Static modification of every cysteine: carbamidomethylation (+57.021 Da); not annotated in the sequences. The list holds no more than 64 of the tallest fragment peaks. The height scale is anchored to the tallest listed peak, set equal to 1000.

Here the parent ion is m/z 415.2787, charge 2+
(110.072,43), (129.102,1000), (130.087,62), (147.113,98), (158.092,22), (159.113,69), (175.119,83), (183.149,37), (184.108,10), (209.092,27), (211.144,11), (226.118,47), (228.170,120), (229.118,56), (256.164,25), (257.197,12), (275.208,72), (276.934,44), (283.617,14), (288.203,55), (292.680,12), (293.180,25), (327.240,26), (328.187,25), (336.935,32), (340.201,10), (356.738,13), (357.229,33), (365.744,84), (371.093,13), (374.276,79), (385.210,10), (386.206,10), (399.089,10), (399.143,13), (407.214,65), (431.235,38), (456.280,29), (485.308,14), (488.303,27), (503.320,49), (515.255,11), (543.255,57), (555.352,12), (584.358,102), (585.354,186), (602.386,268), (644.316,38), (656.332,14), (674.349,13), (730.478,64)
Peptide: VKVEVKK
Assignment confidence: 0.99
Modified residues: none
Chemical formula: C38H72N10O10
Monoisotopic mass: 828.5433 Da
Error: -0.5 ppm
Backbone bonds with an ion: 6 of 6
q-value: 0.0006
Order taken from the database: none
Marked peaks:
(110.072,43) [?], (129.102,1000) [y1-H2O], (130.087,62) [y1-NH3], (147.113,98) [y1], (158.092,22) [?], (159.113,69) [?], (175.119,83) [?], (183.149,37) [?], (184.108,10) [?], (209.092,27) [?], (211.144,11) [b2-NH3], (226.118,47) [?], (228.170,120) [b2], (229.118,56) [?], (256.164,25) [?], (257.197,12) [y2-H2O], (275.208,72) [y2], (276.934,44) [?], (283.617,14) [?], (288.203,55) [?], (292.680,12) [?], (293.180,25) [?], (327.240,26) [b3], (328.187,25) [int(VEV)], (336.935,32) [?], (340.201,10) [?], (356.738,13) [y6-H2O++], (357.229,33) [y6-NH3++], (365.744,84) [y6++], (371.093,13) [?], (374.276,79) [y3], (385.210,10) [?], (386.206,10) [?], (399.089,10) [?], (399.143,13) [?], (407.214,65) [?], (431.235,38) [?], (456.280,29) [b4], (485.308,14) [y4-H2O], (488.303,27) [?], (503.320,49) [y4], (515.255,11) [?], (543.255,57) [?], (555.352,12) [b5], (584.358,102) [?], (585.354,186) [y5-NH3], (602.386,268) [y5], (644.316,38) [?], (656.332,14) [?], (674.349,13) [?], (730.478,64) [y6]

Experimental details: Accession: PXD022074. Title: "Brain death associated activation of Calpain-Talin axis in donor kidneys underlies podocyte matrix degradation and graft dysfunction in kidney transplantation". Origin (species): Homo sapiens. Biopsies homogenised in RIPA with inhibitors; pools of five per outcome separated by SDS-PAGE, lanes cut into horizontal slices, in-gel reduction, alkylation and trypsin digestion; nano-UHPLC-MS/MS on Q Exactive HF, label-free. Experimental condition: run type: fraction series; material: kidney cortex biopsy, pooled; fraction: gel slice 12. The digesting enzyme was trypsin. Mass spectrometer used: Q Exactive HF.